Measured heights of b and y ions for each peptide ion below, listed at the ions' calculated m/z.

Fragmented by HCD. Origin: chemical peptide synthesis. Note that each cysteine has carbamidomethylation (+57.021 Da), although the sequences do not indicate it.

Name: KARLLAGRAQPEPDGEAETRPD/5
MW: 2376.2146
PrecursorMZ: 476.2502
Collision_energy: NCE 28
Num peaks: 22
134.045 31 y1
231.098 10 y2
244.627 2 y4^2
309.148 1 y5^2
344.667 6 y6^2
355.893 9 b10^3
387.199 10 y3
388.244 4 b11^3
431.258 43 b12^3
463.609 2 b13^3
488.246 61 y4
501.951 15 b14^3
520.958 22 b15^3
533.336 34 b10^2
563.973 7 b16^3
599.278 15 y17^3
617.289 44 y5
646.383 100 b12^2
688.326 31 y6
752.423 14 b14^2
780.934 39 b15^2
845.455 11 b16^2

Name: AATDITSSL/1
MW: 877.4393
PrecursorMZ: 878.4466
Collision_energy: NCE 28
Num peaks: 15
132.102 1 y1
143.081 11 b2
219.134 12 y2
244.129 10 b3
306.166 6 y3
359.156 100 b4
407.214 15 y4
472.240 68 b5
520.298 9 y5
573.288 50 b6
635.325 2 y6
660.320 18 b7
736.372 4 y7
747.352 14 b8
807.409 1 y8

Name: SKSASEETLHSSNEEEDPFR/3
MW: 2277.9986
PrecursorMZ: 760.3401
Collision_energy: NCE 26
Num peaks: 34
175.119 4 y1
216.134 49 b2
303.166 8 b3
374.203 7 b4
419.240 61 y3
461.235 1 b5
534.267 5 y4
535.759 17 b10^2
579.275 7 b11^2
590.278 1 b6
622.791 3 b12^2
663.310 4 y5
673.784 12 y11^2
679.813 3 b13^2
719.321 3 b7
730.326 3 y12^2
744.334 10 b14^2
780.850 6 y13^2
792.352 7 y6
808.855 3 b15^2
845.371 7 y14^2
873.377 4 b16^2
909.892 7 y15^2
921.395 4 y7
930.890 41 b17^2
933.452 8 b9
953.409 21 y16^2
988.927 20 y17^2
1032.443 100 y18^2
1035.438 5 y8
1070.511 2 b10
1122.470 8 y9
1209.502 16 y10
1346.561 4 y11

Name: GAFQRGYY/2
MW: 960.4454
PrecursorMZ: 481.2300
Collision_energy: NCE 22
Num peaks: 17
129.066 15 b2
182.081 51 y1
276.134 12 b3
280.651 1 b5^2
343.666 1 y5^2
345.145 7 y2
390.693 8 b7^2
402.166 3 y3
404.193 2 b4
417.201 100 y6^2
452.719 8 y7^2
558.267 17 y4
560.294 11 b5
617.315 10 b6
686.326 40 y5
780.379 60 b7
833.394 48 y6

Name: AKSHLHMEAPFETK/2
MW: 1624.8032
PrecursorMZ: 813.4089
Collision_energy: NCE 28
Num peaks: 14
248.160 68 y2
537.314 39 b5
621.324 76 y5
670.327 30 y11^2
674.373 28 b6
689.832 55 b12^2
713.843 100 y12^2
740.356 81 b13^2
952.444 54 y8
1005.493 35 b9
1089.503 97 y9
1202.587 48 y10
1249.615 31 b11
1378.657 74 b12

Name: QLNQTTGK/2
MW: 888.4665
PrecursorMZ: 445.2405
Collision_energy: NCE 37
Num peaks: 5
147.113 48 y1
204.134 100 y2
305.182 72 y3
406.230 60 y4
648.331 64 y6

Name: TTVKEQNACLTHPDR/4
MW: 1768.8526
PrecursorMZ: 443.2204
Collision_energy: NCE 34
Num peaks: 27
175.119 26 y1
194.103 3 y3^2
203.103 14 b2
209.107 2 y5^3
262.632 11 y4^2
290.146 4 y2
313.156 6 y5^2
369.698 5 y6^2
387.199 100 y3
449.714 15 y7^2
485.232 14 y8^2
490.237 25 y12^3
523.260 7 y13^3
524.258 36 y4
542.254 7 y9^2
556.942 2 y14^3
559.309 2 b5
606.283 4 y10^2
625.305 40 y5
670.804 9 y11^2
687.367 2 b6
734.852 11 y12^2
738.389 20 y6
801.410 1 b7
898.420 14 y7
969.457 7 y8
1083.500 6 y9